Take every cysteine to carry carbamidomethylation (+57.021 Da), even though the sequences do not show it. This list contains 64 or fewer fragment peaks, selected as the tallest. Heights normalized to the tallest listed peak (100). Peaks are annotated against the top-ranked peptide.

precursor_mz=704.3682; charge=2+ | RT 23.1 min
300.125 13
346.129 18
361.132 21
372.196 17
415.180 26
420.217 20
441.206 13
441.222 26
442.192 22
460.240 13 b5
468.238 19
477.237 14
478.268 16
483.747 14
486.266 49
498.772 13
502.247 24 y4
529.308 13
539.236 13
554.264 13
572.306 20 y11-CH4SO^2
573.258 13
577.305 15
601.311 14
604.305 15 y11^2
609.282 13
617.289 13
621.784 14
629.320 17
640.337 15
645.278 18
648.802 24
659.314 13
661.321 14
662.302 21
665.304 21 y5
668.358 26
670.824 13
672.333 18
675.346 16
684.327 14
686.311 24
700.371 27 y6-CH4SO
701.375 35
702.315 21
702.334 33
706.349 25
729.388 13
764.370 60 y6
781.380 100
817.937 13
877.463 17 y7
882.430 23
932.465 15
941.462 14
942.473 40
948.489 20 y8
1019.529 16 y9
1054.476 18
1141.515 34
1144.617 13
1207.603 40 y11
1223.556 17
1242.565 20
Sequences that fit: {"TVTSAAIVYHM[+15.9949]AK": 0.99}
Formula: C62H102N16O19S
Calculated mass: 1406.7228 Da
Precursor mass error: -0.7 ppm
Matched intensity: 20%
Backbone bonds with an ion: 7 of 12
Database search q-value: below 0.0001
From protein: Regulator of nonsense transcripts 1 homolog (UPF1, Q9FJR0)
Residues: 517-529
Organism: Arabidopsis thaliana
Neutral mass: 1406.722 Da

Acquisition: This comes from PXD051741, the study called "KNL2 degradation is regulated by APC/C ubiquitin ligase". Taxonomy: Arabidopsis thaliana. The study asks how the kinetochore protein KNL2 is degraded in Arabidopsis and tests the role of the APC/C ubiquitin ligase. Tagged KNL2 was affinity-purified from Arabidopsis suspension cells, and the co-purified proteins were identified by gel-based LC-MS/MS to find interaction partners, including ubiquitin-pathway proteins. Conditions of this sample: extract: IgG bead affinity purification, in-gel tryptic digest. Proteolysis was carried out with trypsin. MS instrument: maXis.